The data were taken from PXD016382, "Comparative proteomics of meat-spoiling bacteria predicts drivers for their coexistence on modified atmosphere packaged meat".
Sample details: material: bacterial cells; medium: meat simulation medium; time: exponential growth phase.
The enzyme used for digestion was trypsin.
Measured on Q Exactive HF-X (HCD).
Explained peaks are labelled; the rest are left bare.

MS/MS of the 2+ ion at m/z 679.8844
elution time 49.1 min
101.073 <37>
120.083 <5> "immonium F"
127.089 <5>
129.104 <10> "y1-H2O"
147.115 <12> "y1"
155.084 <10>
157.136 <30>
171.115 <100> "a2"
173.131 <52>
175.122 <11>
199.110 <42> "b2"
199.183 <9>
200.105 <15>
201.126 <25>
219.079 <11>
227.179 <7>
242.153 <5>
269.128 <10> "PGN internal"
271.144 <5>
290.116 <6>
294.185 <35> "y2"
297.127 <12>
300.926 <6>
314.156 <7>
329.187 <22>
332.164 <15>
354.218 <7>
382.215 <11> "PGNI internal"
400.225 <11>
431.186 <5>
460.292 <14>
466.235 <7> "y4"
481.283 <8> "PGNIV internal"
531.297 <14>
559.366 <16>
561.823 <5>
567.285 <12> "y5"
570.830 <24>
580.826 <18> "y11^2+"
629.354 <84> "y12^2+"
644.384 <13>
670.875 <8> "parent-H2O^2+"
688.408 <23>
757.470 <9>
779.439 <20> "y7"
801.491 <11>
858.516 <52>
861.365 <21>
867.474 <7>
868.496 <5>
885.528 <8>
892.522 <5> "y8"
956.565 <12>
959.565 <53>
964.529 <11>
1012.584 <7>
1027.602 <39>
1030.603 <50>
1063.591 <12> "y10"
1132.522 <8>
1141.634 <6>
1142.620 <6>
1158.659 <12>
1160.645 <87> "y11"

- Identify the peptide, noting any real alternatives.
  1. TPPGNIVLTGDFK (90%)
Another precursor seems to contribute: SLQATGLEVTAIR, 2+, precursor 679.89. Ions: y1 at 175.122, b2 at 201.126, b3 at 329.187, b4 at 400.225, y4 at 460.292, y5 at 559.366, y6 at 688.408, y7 at 801.491, y8 at 858.516, y9 at 959.565, y10 at 1030.603, y11 at 1158.659